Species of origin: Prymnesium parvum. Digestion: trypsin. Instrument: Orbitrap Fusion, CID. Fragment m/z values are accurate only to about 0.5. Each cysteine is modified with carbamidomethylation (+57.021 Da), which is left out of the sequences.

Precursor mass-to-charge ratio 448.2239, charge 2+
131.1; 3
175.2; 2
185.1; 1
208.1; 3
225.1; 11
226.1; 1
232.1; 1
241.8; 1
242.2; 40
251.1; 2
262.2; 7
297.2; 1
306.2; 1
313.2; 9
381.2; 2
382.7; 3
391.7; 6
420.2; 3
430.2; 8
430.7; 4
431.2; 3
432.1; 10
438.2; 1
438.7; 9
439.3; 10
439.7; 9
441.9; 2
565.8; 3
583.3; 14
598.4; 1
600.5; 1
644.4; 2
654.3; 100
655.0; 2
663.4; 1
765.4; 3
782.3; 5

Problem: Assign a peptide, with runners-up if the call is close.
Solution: IQAYNMR (confidence 99%)

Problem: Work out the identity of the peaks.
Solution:
y_5: 654.3
b_2: 242.2
y_4: 583.3
b_2-NH3: 225.1
parent-H2O^2: 439.3
b_3: 313.2
y_6^2: 391.7
y_6: 782.3
y_6-NH3: 765.4
y_3: 420.2
y_1: 175.2
y_2: 306.2

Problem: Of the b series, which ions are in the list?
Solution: b2 and b3.

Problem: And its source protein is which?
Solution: Uncharacterized protein (AB1Y20_013387, A0AB34IGJ4), residues 150 to 156.

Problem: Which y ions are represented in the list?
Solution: y1, y2, y3, y4, y5 and y6.